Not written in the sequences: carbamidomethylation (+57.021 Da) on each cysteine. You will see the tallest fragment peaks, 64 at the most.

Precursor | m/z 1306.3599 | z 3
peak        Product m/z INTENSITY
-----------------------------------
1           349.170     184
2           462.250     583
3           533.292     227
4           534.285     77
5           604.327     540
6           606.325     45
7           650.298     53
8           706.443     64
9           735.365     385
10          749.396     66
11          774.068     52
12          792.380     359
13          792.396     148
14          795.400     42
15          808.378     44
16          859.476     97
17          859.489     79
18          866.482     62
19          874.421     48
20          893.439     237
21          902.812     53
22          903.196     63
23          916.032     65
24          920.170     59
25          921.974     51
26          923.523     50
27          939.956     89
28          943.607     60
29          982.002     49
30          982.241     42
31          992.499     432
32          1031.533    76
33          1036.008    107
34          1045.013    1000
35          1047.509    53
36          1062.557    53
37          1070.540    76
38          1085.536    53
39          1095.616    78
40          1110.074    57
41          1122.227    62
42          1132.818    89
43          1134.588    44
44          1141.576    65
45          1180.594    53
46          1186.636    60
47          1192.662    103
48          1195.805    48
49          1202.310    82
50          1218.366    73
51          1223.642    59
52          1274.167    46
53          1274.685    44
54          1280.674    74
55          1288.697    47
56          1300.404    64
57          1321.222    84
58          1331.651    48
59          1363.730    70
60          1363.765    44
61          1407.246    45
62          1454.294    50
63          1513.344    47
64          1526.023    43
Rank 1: YFSFPGELLM(+15.99)RMLQM(+15.99)LVLPLIISSLVTGMAALDSK (prob. 35%); YFSFPGELLMRM(+15.99)LQM(+15.99)LVLPLIISSLVTGMAALDSK (prob. 30%); YFSFPGELLM(+15.99)RM(+15.99)LQMLVLPLIISSLVTGMAALDSK (prob. 20%); anything else (prob. 15%)
Protein match: Excitatory amino acid transporter 1 (Slc1a3, P24942) | Protein positions: 80-114 | Species: Rattus norvegicus | Neutral mass: 3916.058 Da
Matched peaks for the leading candidate: 349.170 (y(3)) | 462.250 (y(4)) | 533.292 (y(5)) | 604.327 (y(6)) | 735.365 (y(7)) | 792.396 (y(8)) | 893.439 (y(9)) | 992.499 (y(10)) | 1036.008 (b(17)-H2O²⁺) | 1045.013 (b(17)²⁺) | 1141.576 (b(19)-NH3²⁺) | 1454.294 (b(25)-H2O²⁺)

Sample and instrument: Sample: Rattus norvegicus. Sample conditions: strain: Sprague-Dawley; material: dorsal hippocampus CA1; extract: K27 polyubiquitin immunoprecipitation; sex: female. Proteolytic enzyme: trypsin. Mass spectrometer used: Bruker Daltonics timsTOF series.